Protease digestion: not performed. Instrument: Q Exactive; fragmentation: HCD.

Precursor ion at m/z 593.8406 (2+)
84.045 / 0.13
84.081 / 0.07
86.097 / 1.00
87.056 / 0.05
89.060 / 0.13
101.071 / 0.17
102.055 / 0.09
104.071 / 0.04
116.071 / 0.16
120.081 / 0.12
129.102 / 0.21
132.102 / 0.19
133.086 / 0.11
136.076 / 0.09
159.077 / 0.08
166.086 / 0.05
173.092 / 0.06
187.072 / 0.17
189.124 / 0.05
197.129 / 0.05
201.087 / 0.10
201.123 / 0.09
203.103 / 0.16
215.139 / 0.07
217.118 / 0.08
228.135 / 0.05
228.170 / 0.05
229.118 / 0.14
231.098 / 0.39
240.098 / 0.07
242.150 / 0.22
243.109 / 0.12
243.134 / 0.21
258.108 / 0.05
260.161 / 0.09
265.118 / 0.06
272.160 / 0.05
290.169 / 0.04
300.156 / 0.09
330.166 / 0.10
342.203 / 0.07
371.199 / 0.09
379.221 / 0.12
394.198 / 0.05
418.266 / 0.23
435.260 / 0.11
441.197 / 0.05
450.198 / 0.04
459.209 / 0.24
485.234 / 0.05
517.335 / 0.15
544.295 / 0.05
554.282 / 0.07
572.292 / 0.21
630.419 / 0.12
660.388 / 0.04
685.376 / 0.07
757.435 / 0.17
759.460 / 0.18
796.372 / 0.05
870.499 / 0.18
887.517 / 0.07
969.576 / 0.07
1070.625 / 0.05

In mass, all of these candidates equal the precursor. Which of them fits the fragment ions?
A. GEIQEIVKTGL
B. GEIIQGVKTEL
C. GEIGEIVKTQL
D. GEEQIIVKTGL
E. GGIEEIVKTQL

A
A count of matched b and y ions gives 10 for A, 4 for B, 5 for C, 7 for D and 3 for E.

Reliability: almost certain, 99%
Fragment annotation: 132.102 y1, 189.124 y2, 290.169 y3, 418.266 y4, 517.335 y5, 630.419 y6, 759.460 y7, 887.517 y8, 187.072 b2, 300.156 b3, 870.499 y8-NH3, 435.260 y8-H2O^2, 159.077 a2, 272.160 a3, 342.203 EIV internal, 84.045 Imm-E-H2O, 84.081 Imm-K-NH3, 86.097 Imm-L/I, 101.071 Imm-Q, 102.055 Imm-E